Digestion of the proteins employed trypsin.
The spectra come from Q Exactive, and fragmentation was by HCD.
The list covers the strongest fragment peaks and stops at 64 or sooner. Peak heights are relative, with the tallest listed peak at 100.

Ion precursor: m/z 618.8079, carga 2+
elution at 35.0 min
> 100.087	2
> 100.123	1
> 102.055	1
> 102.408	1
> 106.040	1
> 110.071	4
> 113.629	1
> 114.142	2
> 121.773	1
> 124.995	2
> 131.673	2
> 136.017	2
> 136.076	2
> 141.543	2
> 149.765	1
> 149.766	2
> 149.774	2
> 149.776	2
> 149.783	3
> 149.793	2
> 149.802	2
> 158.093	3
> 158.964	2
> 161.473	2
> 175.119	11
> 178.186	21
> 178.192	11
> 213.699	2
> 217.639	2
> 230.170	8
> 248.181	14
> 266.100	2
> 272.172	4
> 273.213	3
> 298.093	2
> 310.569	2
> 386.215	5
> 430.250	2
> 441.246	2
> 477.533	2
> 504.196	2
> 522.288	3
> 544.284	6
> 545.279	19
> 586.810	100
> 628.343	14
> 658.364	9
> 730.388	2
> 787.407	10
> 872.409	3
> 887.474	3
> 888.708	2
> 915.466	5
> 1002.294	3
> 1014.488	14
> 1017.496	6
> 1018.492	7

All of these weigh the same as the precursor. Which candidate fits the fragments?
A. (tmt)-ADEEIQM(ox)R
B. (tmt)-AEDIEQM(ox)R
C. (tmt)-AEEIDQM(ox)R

Answer: B
The number of matched b and y ions is 4 for A, 6 for B and 4 for C.

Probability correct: 99%
Matched peaks: 586.810: p-CH4SO 2+ | 545.279: b3 | 628.343: y5-CH4SO | 175.119: y1 | 787.407: b5 | 658.364: b4 | 230.170: whole tag | 915.466: b6 | 386.215: y3-CH4SO | 887.474: a6 | 158.093: y1-NH3 | 273.213: a1 | 872.409: y7-CH4SO | 430.250: b2 | 102.055: imm(E)